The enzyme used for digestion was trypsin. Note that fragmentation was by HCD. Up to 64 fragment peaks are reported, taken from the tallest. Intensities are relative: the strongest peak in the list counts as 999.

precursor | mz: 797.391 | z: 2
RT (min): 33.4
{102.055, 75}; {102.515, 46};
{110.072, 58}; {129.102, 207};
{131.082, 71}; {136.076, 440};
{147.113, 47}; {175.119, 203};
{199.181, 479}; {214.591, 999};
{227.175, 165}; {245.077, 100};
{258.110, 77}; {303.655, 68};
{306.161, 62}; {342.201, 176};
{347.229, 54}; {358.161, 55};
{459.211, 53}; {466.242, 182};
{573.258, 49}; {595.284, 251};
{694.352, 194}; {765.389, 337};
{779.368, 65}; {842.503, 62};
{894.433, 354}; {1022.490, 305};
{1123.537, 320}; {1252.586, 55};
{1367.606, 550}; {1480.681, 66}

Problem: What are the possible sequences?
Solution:
1) ILDETQEAVEYQR (99%)

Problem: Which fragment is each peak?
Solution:
102.055,E immonium
136.076,Y immonium
175.119,y1
199.181,a2
227.175,b2
245.077,internal DE
258.110,internal QE
342.201,b3
358.161,internal LDE
459.211,internal LDET
466.242,y3
595.284,y4
694.352,y5
765.389,y6
894.433,y7
1022.490,y8
1123.537,y9
1252.586,y10
1367.606,y11
1480.681,y12

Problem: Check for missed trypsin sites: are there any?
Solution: It has none.

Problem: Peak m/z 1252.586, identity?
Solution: m/z 1252.586 is labelled y10, which refers to the last 10 residues (ETQEAVEYQR), charge 1+.

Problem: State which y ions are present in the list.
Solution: y1, y3, y4, y5, y6, y7, y8, y9, y10, y11 and y12.